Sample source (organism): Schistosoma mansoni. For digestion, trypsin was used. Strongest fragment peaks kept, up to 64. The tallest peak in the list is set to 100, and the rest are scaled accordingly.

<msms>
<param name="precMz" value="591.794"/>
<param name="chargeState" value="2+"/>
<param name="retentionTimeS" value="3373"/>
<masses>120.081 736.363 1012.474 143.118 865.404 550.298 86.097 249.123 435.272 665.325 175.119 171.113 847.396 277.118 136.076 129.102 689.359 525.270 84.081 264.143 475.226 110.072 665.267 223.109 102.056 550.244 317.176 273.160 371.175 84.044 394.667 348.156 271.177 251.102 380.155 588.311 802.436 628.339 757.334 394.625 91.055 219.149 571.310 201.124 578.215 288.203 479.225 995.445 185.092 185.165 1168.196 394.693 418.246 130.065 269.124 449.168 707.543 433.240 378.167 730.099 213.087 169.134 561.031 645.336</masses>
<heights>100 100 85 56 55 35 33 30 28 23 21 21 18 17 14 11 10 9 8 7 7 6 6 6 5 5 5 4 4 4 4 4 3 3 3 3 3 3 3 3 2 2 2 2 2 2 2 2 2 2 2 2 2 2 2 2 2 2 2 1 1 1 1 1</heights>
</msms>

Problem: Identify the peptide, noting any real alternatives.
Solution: AVFEADDFIR (0.99)

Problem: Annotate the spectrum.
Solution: immonium E-H2O at 84.044, immonium L/I at 86.097, immonium E at 102.056, immonium F at 120.081, a2 at 143.118, b2 at 171.113, y1 at 175.119, internal FE-CO at 249.123, y2-NH3 at 271.177, internal FE at 277.118, y2 at 288.203, internal FEA at 348.156, y3-NH3 at 418.246, y3 at 435.272, internal ADDF at 449.168, y4 at 550.298, y5 at 665.325, y6 at 736.363, y7-H2O at 847.396, y7 at 865.404, y8-NH3 at 995.445, y8 at 1012.474

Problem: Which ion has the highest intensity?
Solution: Peak at m/z 120.081, assigned immonium F: the immonium ion of phenylalanine.

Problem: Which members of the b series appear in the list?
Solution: b2.